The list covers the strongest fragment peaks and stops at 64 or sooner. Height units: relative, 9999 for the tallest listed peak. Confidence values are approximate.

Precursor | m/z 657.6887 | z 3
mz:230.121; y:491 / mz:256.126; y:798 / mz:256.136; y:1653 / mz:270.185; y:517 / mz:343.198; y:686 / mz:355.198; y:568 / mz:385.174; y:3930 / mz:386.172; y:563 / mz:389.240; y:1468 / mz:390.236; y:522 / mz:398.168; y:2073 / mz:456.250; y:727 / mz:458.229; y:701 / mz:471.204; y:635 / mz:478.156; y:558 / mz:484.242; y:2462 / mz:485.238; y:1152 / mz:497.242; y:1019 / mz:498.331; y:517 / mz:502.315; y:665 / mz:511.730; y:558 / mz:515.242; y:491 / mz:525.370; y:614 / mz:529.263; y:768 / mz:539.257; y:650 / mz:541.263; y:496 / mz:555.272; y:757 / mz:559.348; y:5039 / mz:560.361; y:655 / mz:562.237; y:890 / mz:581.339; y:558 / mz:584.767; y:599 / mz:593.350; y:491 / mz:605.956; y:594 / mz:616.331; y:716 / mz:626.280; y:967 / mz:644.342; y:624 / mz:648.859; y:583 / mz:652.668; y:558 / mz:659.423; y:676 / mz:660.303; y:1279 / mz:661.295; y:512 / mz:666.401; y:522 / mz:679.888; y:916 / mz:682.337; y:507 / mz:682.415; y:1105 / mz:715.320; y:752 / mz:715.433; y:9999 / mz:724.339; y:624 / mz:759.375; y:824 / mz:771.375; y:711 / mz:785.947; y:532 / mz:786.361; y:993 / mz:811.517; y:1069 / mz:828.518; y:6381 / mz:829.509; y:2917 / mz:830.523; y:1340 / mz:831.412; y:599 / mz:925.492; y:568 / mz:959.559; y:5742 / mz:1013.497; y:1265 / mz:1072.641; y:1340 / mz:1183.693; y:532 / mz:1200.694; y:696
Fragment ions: y3 = 389.240; y4 = 502.315; y5 = 559.348; y7 = 715.433; y8 = 828.518; y9 = 959.559; y10 = 1072.641; y11 = 1200.694; b3 = 256.126; b4 = 385.174; b5 = 484.242; b6 = 555.272; y11-NH3 = 1183.693; internal-TQL = 343.198
Peptide: (ac)-AAAEVADTQLMLGVGLIEK - 99%
Mods: acetylation on the N-terminus
Monoisotopic mass: 1970.0394 Da
Mass error: +2.5 ppm
Intensity explained: 50%
Order taken from the database: A1-A3, D7-T8, G13-V14, I17-K19

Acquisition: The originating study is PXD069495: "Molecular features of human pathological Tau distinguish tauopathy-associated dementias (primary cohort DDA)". Organism: Homo sapiens. Sample details: material: cerebral cortex; clinical group: chronic traumatic encephalopathy; extract: sarkosyl-insoluble fraction. Protease used: trypsin. Measured on timsTOF Pro.